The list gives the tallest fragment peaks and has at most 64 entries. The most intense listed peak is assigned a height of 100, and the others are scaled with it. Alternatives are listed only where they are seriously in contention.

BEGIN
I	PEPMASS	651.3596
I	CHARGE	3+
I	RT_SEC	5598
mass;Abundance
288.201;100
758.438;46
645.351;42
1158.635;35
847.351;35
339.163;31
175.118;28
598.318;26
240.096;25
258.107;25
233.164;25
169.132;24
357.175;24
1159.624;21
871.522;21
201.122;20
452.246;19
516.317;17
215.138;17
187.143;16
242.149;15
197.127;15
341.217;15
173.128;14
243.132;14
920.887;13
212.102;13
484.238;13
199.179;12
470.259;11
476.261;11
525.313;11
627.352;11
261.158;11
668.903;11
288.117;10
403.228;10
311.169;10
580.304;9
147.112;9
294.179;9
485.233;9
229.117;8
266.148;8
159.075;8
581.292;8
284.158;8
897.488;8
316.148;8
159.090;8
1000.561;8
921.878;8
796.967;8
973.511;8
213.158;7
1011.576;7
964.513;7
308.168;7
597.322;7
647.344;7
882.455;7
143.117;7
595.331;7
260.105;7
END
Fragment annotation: y2 (288.201) | y6 (758.438) | y5 (645.351) | y10 (1158.635) | b3-H2O (339.163) | y1 (175.118) | b5 (598.318) | b2-H2O (240.096) | b2 (258.107) | internal PV-CO (169.132) | b3 (357.175) | y7 (871.522) | internal LD-CO (201.122) | b4-H2O (452.246) | y4 (516.317) | internal EL-CO (215.138) | internal LQ (242.149) | internal PV (197.127) | internal QVL (341.217) | internal EL (243.132) | internal PVSAE (484.238) | b4 (470.259) | internal SAE (288.117) | y3 (403.228) | b5-H2O (580.304) | internal LD (229.117) | internal PVS-H2O (266.148) | internal SA (159.075) | b5-NH3 (581.292) | internal PVS (284.158) | y8 (1000.561) | internal VL (213.158) | internal PVSAEL (597.322)
Hits:
* EQVLQPVSAELLELDIR 0.99
Calculated mass: 1951.0626 Da
Intensity explained: 66%
Backbone bonds with an ion: 13 of 16
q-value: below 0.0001
Protein's organism: Homo sapiens
Neutral mass: 1951.057 Da
Residues whose order the peaks leave open: E1-Q2, P6-V7, S8-A9

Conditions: The sample derives from Homo sapiens. The study asks how the ciliary protein FBF1 moves from the ciliary base to the nucleus during senescence in stressed renal epithelial cells. BirA-based proximity labelling with FBF1 as bait (compared with BirA alone) was done in unirradiated cells and 10 days after ionizing radiation. APEX2 proximity labelling with CENEXIN1 (ODF2) as bait (compared with APEX2 alone) identified further interactors. Experimental condition: strain: RPTEC/TERT1; material: renal proximal tubular epithelial cells; genotype: APEX2 only; extract: streptavidin enrichment of biotinylated proteins. The proteins underwent trypsin digestion. The instrument in this experiment was Q Exactive.